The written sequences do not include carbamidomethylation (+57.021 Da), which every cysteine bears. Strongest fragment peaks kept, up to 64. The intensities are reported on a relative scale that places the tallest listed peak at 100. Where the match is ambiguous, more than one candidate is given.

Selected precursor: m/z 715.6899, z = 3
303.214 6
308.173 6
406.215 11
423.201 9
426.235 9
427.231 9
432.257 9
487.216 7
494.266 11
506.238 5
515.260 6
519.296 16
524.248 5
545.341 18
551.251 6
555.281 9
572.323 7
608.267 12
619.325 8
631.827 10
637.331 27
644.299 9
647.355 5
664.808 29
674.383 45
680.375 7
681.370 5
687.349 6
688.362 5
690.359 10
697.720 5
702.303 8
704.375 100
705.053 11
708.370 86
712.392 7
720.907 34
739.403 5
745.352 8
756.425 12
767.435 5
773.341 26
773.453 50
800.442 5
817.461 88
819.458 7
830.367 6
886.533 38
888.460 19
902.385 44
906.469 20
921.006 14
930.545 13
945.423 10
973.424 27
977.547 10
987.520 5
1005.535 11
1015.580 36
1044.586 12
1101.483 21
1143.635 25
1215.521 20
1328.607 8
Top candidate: [Acetyl]-SAASREEEAQNLLGQLQMK
Conf.: 99%
PTMs: acetylation on the N-terminus
Theoretical neutral mass: 2144.0532 Da
Matched intensity: 44%
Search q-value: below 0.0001
Precursor neutral mass: 2144.048 Da
Explained peaks:
* 406.215 = y3 +QMK
* 519.296 = y4 +L
* 647.355 = y5 +Q
* 704.375 = y6 +G
* 817.461 = y7 +L
* 930.545 = y8 +L
* 1044.586 = y9 +N
* 515.260 = b5
* 644.299 = b6 +E
* 773.341 = b7 +E
* 902.385 = b8 +E
* 973.424 = b9 +A
* 487.216 = b9(2+)
* 1101.483 = b10 +Q
* 551.251 = b10(2+)
* 1215.521 = b11 +N
* 608.267 = b11(2+)
* 1328.607 = b12 +L
* 664.808 = b12(2+)
* 687.349 = y6-NH3
* 800.442 = y7-NH3
* 745.352 = a7
* 945.423 = a9
* 427.231 = internal AQNL

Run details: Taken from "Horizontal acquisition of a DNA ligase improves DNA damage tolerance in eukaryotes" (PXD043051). The sample comes from Adineta vaga. Recorded for this sample: material: whole animal soluble protein extract. Digest: trypsin. The instrument used was timsTOF Pro.